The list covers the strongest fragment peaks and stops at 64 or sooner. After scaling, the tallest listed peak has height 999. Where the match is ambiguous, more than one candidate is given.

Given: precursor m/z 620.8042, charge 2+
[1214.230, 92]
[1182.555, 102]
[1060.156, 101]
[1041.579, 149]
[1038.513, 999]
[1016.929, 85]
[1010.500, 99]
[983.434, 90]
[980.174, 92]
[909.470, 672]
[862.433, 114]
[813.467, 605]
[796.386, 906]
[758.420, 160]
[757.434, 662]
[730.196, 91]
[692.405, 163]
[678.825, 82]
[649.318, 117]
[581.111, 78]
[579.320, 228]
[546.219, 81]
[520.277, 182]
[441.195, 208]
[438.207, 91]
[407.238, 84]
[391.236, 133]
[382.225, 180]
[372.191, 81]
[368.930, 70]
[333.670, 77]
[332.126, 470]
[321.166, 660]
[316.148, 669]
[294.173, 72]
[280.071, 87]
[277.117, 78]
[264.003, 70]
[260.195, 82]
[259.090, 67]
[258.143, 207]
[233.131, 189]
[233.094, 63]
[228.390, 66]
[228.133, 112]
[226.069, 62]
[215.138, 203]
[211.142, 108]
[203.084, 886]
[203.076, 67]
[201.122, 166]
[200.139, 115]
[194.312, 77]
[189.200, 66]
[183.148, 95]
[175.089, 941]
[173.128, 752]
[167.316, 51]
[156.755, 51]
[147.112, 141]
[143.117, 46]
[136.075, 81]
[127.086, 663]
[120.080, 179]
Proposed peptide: AMELFEEMLK, probability 0.99
Chemical formula: C55H89N11O17S2
Theoretical neutral mass: 1239.5879 Da
Precursor mass error: +4.8 ppm
Intensity explained: 39%
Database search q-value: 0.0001
Precursor neutral mass: 1239.594 Da
Explained peaks:
mz,ion
120.080,imm(F)
147.112,y1
175.089,a2
203.084,b2
260.195,y2
332.126,b3
391.236,y3
520.277,y4
649.318,y5
796.386,y6
909.470,y7
1038.513,y8

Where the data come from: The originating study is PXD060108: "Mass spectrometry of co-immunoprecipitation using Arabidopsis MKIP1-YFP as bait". Derived from Arabidopsis thaliana. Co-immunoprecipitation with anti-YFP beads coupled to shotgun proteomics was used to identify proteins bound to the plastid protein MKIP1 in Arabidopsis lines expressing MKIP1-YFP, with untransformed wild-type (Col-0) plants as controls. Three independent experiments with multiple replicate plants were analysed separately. The sample: strain: Col-0; extract: anti-YFP co-immunoprecipitate. Protease for the digest: trypsin. Mass spectrometer used: Q Exactive. These are deconvoluted peaks, so an ion of higher charge, the precursor included, can appear at its 1+ m/z.